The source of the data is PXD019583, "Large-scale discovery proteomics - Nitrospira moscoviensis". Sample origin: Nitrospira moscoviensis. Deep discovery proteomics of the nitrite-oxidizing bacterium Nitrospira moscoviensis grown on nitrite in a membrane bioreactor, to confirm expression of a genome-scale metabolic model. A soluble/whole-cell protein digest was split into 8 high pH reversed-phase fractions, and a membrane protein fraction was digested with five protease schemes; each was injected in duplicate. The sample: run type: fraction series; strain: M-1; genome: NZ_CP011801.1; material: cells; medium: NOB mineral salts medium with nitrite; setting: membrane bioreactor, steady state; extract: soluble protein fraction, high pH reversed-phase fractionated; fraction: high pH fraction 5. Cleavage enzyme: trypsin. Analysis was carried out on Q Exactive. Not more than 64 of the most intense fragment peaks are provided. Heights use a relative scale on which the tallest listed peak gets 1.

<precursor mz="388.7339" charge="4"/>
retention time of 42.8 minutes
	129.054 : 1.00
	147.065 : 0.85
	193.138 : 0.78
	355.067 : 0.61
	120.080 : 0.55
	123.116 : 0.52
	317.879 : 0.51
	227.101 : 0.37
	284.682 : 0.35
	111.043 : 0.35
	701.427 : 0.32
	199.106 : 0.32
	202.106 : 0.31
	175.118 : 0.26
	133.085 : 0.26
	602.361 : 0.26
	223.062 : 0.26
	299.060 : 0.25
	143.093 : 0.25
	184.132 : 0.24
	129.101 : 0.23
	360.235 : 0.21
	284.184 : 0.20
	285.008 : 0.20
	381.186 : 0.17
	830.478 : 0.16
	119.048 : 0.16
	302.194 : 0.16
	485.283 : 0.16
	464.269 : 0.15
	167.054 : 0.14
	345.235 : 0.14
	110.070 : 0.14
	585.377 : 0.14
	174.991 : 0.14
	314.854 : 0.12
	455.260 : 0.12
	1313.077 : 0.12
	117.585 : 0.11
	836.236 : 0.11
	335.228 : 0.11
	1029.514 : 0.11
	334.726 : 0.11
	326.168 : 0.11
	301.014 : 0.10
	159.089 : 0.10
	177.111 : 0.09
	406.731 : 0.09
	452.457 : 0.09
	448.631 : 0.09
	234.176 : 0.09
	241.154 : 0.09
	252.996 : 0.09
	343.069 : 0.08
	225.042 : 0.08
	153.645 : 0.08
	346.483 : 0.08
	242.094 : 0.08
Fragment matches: y1 at 175.12, y3 at 360.24, y7-H2O 2+ at 406.73, y8-H2O 2+ at 455.26, y8 2+ at 464.27, y5 at 602.36, y6 at 701.43, y7 at 830.48
Leading candidate: VKLNAVPEVLEGKR
Confidence in the match: 0.90
Mods: none
Chemical formula: C69H122N20O20
Cleavages seen: 6 of 13
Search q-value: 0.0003
Protein's organism: Nitrospira moscoviensis
Precursor neutral mass: 1550.906 Da
Residues whose order the peaks leave open: V1-V6, L10-E11, G12-K13